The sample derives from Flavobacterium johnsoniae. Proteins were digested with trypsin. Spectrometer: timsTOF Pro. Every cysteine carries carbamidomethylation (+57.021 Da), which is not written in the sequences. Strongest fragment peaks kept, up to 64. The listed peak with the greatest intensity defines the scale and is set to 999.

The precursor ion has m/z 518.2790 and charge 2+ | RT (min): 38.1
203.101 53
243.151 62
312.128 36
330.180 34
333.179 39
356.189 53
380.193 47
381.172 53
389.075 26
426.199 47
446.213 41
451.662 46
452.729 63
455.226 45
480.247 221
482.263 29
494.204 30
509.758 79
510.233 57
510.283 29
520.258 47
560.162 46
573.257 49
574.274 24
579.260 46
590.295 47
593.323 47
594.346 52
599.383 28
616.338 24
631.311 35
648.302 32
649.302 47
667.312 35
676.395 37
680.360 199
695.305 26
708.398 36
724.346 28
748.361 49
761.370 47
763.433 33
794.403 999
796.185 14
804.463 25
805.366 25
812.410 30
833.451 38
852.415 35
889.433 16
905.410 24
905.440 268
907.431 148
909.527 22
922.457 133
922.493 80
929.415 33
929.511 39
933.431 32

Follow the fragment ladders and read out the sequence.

Precursor: m/z 518.2790; charge: 2+; neutral mass: 1034.543 Da.

y ladder, starting at 19.018 for water plus a proton, read from the C-terminus:
y ion 333.179: +314.161 = a gap that fits K + W (order open)
y ion 480.247: +147.068 = F
y ion 593.323: +113.076 = L/I
y ion 680.360: +87.037 = S
y ion 794.403: +114.043 = N
y ion 922.457: +128.054 = Q
Delta mass, final y ion to intact peptide (MH+): 113.09 = L/I

b series read N-terminus first; origin at a proton (1.007):
b ion 356.189: +355.182 = a gap of unknown composition
b ion 889.433: +533.244 = a gap of unknown composition
The whole peptide (MH+ - H2O) lies 128.11 above the last b ion, matching K

Between the cleavages of b 889.433 and y 333.179, by the precursor mass: 186.05 = a gap that fits A + D, or E + G (order open)

Partial sequence: LQNSLF{186.05}K. Any L could be I.

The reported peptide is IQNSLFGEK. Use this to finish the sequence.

- GE: calculated 186.064, observed 186.05
Calculated mass 1034.540 Da; observed 1034.543 Da.

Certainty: very high
Peak identities: y3+ = 333.179, y4+ = 480.247, y5+ = 593.323, y6+ = 680.360, y7+ = 794.403, y8+ = 922.457, b3+ = 356.189, b8+ = 889.433, y8-NH3+ = 905.440, y8-H2O++ = 452.729, b4-NH3+ = 426.199, p-NH3++ = 509.758